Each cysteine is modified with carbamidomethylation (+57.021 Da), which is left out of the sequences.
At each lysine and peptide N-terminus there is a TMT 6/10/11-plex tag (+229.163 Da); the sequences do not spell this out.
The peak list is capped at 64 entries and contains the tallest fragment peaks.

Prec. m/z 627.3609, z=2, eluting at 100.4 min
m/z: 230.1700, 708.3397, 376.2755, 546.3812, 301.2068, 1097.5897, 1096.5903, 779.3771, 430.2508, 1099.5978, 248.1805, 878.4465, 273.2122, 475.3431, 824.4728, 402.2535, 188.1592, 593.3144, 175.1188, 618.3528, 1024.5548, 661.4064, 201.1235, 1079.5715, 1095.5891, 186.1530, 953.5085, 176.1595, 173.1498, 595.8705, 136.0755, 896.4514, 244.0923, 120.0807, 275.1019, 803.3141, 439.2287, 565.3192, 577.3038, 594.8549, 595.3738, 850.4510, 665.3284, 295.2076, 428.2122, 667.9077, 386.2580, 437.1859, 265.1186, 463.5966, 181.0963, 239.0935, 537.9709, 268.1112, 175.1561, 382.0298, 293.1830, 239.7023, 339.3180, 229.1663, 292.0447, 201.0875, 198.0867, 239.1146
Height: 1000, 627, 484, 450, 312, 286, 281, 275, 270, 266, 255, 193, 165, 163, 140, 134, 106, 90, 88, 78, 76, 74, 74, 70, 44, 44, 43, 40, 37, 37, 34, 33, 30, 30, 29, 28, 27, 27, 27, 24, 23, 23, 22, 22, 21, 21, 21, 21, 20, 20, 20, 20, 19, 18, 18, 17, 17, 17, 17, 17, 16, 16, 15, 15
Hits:
* AEYDAVK	99%
Mods: only the fixed ones
Monoisotopic mass: 1252.7069 Da
Explained intensity: 66%
Cleavages seen: 6 of 6
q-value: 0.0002
From protein: Nesprin-3 (SYNE3, Q6ZMZ3)
Position in protein: 199-205
Protein's organism: Homo sapiens
Observed mass: 1252.707 Da
Peak annotations: 136.0755: imm Y | 230.1700: tag ion | 273.2122: a1+ | 301.2068: b1+ | 376.2755: y1+ | 402.2535: a2+ | 430.2508: b2+ | 475.3431: y2+ | 546.3812: y3+ | 565.3192: a3+ | 593.3144: b3+ | 618.3528: prec-H2O++ | 661.4064: y4+ | 708.3397: b4+ | 779.3771: b5+ | 824.4728: y5+ | 850.4510: a6+ | 878.4465: b6+ | 953.5085: y6+

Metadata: The sample was sourced from Homo sapiens. Recorded for this sample: material: lung tissue; clinical group: never-smoker lung adenocarcinoma without EGFR or ALK alteration; extract: tryptic peptides, high-pH reversed-phase fraction, global proteome; fraction: 3. Digestion was done with trypsin. MS2 spectra: HCD, acquired on Q Exactive.